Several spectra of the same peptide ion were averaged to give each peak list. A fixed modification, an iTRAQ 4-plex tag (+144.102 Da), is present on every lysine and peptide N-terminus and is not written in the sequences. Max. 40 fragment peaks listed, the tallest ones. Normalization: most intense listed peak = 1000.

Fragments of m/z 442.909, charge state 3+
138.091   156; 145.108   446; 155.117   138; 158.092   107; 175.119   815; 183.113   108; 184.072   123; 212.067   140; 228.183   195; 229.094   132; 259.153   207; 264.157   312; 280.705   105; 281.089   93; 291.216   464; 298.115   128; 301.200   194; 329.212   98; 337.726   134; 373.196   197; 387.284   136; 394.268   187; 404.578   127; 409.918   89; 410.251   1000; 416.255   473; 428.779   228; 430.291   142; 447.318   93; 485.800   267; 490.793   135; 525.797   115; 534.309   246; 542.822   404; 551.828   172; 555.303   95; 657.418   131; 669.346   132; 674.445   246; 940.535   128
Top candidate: NNS(+79.97)INIKR
Confidence: near certain
Monoisotopic mass: 1325.7060 Da | Explained intensity: 53% | Bond coverage: 7 of 7
Fragment matches: [(145.108, "tag ion"), (158.092, "y1-NH3"), (175.119, "y1"), (259.153, "b1"), (280.705, "y3++"), (281.089, "int S(+79.97)I"), (329.212, "y4-NH3++"), (337.726, "y4++"), (373.196, "b2"), (394.268, "y5++"), (410.251, "prec-H3PO4+++"), (428.779, "y6-H3PO4++"), (430.291, "y2-NH3"), (447.318, "y2"), (485.800, "y7-H3PO4++"), (555.303, "b4-H3PO4"), (657.418, "y4-NH3"), (669.346, "b5-H3PO4"), (674.445, "y4")]

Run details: Species of origin: Plasmodium falciparum. Fragmentation technique: HCD.